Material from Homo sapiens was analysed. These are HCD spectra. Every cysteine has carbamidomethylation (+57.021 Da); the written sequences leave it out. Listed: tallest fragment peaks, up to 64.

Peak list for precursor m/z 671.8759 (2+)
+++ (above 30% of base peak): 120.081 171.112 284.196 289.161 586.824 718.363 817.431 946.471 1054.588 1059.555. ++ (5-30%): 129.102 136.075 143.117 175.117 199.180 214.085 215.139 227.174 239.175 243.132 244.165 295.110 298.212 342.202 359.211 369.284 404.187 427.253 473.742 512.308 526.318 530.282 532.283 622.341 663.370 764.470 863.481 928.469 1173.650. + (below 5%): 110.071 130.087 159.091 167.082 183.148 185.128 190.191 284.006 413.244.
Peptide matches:
#1 VALLEVWKDNR | 0.99
Modified residues: none
Calculated monoisotopic mass: 1341.7405 Da
Matched intensity: 82%
Bond coverage: 10 of 10
From protein: Ubiquitin carboxyl-terminal hydrolase 32 (USP32, Q8NFA0)
Location: 294-304
Organism: Homo sapiens
Assigned peaks:
143.12	a2
159.09	imm W
171.11	b2
175.12	y1
185.13	AL internal
199.18	LL-CO internal
215.14	LE-CO internal
227.17	LL internal
243.13	LE internal
284.20	b3
289.16	y2
298.21	ALL internal
342.20	LEV internal
404.19	y3
427.25	ALLE internal
473.74	y7²⁺
526.32	b5
530.28	y8²⁺
532.28	y4
586.82	y9²⁺
622.34	y10²⁺
663.37	precursor-NH3²⁺
718.36	y5
817.43	y6
928.47	y7-H2O
946.47	y7
1054.59	b9
1059.56	y8